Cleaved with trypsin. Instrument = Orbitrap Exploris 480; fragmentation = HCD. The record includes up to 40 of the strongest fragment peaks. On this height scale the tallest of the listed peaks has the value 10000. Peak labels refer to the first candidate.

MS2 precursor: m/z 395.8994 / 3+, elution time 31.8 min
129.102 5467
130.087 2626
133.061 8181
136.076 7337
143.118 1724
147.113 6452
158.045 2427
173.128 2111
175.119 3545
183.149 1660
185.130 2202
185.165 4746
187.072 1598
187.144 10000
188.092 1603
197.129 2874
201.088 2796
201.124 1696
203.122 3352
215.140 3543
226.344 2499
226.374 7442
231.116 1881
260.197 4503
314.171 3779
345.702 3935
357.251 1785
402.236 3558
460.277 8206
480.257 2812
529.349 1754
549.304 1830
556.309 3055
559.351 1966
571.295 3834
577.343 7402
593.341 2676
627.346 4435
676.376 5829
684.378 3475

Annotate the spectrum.
129.10 y1-H2O
130.09 y1-NH3
147.11 y1
260.20 y2
314.17 int AEL
460.28 y4
556.31 b5
593.34 p²⁺
627.35 b6

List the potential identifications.
1. KQLADAVAELK [99%]

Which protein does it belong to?
Tax1-binding protein 1 (TAX1BP1, Q86VP1), residues 403 to 413.

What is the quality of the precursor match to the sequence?
The error is -0.1 ppm relative to the theoretical m/z of 395.8994.